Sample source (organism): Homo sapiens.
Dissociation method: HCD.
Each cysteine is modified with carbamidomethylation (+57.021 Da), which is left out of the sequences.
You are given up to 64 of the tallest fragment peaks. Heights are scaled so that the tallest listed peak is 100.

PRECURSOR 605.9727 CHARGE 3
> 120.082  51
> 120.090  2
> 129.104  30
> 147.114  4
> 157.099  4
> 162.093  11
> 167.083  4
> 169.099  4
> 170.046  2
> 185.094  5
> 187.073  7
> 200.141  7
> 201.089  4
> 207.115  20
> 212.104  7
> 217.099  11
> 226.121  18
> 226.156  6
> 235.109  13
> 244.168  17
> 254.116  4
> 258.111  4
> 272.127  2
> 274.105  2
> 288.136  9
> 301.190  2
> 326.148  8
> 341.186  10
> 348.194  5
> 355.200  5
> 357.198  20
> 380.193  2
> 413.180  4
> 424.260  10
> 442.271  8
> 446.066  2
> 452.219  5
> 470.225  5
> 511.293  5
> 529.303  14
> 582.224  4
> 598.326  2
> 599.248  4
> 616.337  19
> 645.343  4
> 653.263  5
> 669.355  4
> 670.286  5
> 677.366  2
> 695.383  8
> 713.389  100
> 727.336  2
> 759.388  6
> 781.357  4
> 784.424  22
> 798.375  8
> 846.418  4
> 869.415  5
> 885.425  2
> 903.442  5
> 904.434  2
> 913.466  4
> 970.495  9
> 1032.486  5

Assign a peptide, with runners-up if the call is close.
FSAKPNNSGEAPSSPTPK
Match confidence: almost certain

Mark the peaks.
imm. F 120.082
y1-18 129.104
y1 147.114
int. PS-28 157.099
int. PS-18 167.083
int. AP 169.099
int. PS 185.094
int. GE 187.073
int. AK 200.141
int. EA 201.089
a2 207.115
int. PN 212.104
b2-18 217.099
y2-18 226.156
b2 235.109
y2 244.168
int. PSS-18 254.116
int. GEA 258.111
int. PSS 272.127
int. SGE 274.105
b3-18 288.136
int. PNN 326.148
y7-18^2 348.194
y7^2 357.198
b7^2 380.193
int. PNNS 413.180
y4-18 424.260
y4 442.271
b9^2 452.219
int. PSSPT 470.225
y5-18 511.293
y5 529.303
y6-18 598.326
int. PNNSGE 599.248
y6 616.337
b6 645.343
y7-18 695.383
y7 713.389
b15-18^2 727.336
b7 759.388
y8 784.424
b8 846.418
b9-18 885.425
b9 903.442
y9 913.466
y10 970.495
b10 1032.486

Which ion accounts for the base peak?
The ion y7 gives the peak at m/z 713.389; it corresponds to the last 7 residues (PSSPTPK), charge 1+.

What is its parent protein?
DNA ligase 3 (LIG3, P49916), residues 229 to 246.

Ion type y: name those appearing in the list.
y1, y2, y4, y5, y6, y7, y8, y9 and y10.

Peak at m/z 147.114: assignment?
The signal at m/z 147.114 corresponds to y1, namely the last residue (K), charge 1+.